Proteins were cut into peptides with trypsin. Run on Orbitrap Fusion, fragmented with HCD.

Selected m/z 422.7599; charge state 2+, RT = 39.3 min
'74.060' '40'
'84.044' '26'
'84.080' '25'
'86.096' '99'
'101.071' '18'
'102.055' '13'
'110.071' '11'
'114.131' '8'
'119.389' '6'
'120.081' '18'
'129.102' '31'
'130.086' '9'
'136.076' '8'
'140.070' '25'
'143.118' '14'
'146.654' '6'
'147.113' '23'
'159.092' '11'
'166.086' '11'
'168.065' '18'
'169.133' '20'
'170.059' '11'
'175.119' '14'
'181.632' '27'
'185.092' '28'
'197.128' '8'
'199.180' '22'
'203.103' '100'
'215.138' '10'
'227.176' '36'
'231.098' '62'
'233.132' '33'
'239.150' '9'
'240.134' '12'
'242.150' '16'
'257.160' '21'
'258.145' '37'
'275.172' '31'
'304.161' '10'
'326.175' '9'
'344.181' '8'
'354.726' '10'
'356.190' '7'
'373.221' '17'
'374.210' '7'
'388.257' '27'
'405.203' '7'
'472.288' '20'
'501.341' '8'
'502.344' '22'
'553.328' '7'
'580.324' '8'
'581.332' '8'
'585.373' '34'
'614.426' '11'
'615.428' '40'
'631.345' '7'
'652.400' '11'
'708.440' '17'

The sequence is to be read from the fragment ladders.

A precursor at m/z 422.7599 with charge 2+ means a neutral mass of 843.505 Da.

y series read C-terminus first; origin at water plus a proton (19.018):
y1 147.113: +128.095 = K
y2 275.172: +128.059 = Q
y3 388.257: +113.085 = L/I
y4 501.341: +113.084 = L/I
y5 614.426: +113.085 = L/I
Between the last y ion and the whole peptide (MH+): 230.09 = a gap that could be E + T

b fragments, read from the N-terminus, starting with one proton (1.007):
b2 231.098: +230.091 = a gap that could be E + T, or M + V
b3 344.181: +113.083 = L/I

Result: <230.091>LLLQK, incomplete where a mass is shown. Mass does not tell L from I, so L stands for either.

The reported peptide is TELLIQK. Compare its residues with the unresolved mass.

230.091 = TE (calculated 230.090)
Calculated mass 843.507 Da; observed 843.505 Da.

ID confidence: 0.95
Assignments:
- y1+, 147.11
- y2+, 275.17
- y3+, 388.26
- y4+, 501.34
- y5+, 614.43
- b2+, 231.10
- b3+, 344.18
- y1-H2O+, 129.10
- y1-NH3+, 130.09
- y2-H2O+, 257.16
- y2-NH3+, 258.15
- b3-H2O+, 326.18
- a1+, 74.06
- a2+, 203.10
- imm E-H2O, 84.04
- imm K-NH3, 84.08
- imm L/I, 86.10
- imm Q, 101.07
- imm E, 102.06